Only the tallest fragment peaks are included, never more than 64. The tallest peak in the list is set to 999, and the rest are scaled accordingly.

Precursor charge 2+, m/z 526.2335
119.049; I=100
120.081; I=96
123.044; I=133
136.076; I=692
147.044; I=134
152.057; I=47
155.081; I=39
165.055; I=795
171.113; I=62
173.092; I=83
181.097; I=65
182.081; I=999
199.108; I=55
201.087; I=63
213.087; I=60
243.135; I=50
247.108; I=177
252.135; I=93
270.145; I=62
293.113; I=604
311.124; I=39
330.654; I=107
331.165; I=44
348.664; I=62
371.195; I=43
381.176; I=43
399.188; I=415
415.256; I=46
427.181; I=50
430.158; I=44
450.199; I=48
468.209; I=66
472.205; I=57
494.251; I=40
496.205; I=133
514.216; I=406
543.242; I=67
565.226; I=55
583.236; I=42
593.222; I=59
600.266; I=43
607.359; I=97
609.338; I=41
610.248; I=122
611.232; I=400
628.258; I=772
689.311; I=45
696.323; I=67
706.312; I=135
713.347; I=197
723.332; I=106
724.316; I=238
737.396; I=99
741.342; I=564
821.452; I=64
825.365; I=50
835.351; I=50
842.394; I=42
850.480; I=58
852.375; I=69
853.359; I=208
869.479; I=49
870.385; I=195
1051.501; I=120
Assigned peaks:
mz,ion
182.081,y1 +Y
311.124,y2 +E
853.359,y7
199.108,b2 +PT
270.145,b3 +A
399.188,b4 +E
514.216,b5 +D
628.258,b6 +N
741.342,b7 +L
870.385,b8 +E
293.113,y2-H2O
835.351,y7-H2O
181.097,b2-H2O
252.135,b3-H2O
381.176,b4-H2O
496.205,b5-H2O
610.248,b6-H2O
611.232,b6-NH3
723.332,b7-H2O
724.316,b7-NH3
852.375,b8-H2O
171.113,a2
371.195,a4
600.266,a6
713.347,a7
842.394,a8
155.081,TA-H2O internal
173.092,TA internal
243.135,LE internal
430.158,AEDN internal
472.205,EDNL internal
136.076,immonium Y
Shortlist:
1. PTAEDNLEY: near certain, 99%
Monoisotopic mass: 1050.4506 Da
Explained intensity: 69%
Bonds covered: 7 of 8
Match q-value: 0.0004
Neutral mass: 1050.452 Da
Residues the ladder does not order: P1-T2
Apparently also in the isolation window: AEIQSRLAY, charge 2, m/z 525.78; its peaks: b2 201.087, y5 609.338, y6 737.396, y7 850.480, b8 869.479

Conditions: The analysed material came from Homo sapiens. Recorded for this sample: material: primary tumor tissue (rectum); clinical group: rectum adenocarcinoma; extract: HLA class I peptides (W6/32 immunoprecipitation). Enzyme field: none; sample not digested. Which instrument? Orbitrap Ascend.